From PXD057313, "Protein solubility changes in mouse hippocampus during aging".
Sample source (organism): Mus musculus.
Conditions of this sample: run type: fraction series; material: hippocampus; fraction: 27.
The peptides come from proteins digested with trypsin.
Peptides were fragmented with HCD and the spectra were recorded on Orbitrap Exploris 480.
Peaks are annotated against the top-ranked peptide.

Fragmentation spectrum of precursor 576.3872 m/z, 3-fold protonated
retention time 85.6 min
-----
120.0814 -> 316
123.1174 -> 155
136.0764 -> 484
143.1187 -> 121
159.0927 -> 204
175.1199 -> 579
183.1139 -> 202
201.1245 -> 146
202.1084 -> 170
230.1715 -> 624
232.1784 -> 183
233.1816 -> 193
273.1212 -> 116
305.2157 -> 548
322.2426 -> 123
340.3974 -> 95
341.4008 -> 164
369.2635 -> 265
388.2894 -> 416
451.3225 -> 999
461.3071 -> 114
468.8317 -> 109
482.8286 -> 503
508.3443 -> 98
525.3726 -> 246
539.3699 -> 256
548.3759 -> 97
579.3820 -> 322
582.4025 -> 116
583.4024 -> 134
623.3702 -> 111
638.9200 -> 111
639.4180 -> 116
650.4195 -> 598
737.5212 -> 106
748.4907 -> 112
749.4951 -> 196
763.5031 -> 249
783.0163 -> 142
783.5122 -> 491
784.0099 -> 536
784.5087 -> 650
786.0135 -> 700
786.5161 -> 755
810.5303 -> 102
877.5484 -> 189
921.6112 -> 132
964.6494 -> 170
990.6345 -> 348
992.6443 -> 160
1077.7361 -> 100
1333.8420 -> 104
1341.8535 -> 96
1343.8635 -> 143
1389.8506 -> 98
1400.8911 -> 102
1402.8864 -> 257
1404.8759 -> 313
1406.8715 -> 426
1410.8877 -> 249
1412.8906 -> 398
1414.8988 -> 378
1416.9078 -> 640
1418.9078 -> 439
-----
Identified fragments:
| m/z | ion |
|---|---|
| 451.3225 | y1 +K(+304.21) |
| 579.3820 | y2 +Q |
| 650.4195 | y3 +A |
| 763.5031 | y4 +L |
| 877.5484 | y5 +N |
| 990.6345 | y6 +L |
| 737.5212 | b1 +(+304.21)-K(+304.21) |
| 369.2635 | b1++ |
| 964.6494 | b3 +LN |
| 482.8286 | b3++ |
| 1077.7361 | b4 +L |
| 539.3699 | b4++ |
| 638.9200 | b6++ +AQ |
| 305.2157 | cleaved tag |
| 639.4180 | b6++ 13C |
Putative peptide: (+304.21)-K(+304.21)LNLAQK(+304.21)
Conf.: 99%
Elemental formula: C60[13C]21H142N14[15N]6O19
Mass error: +6.4 ppm
Bond coverage: 6 of 6
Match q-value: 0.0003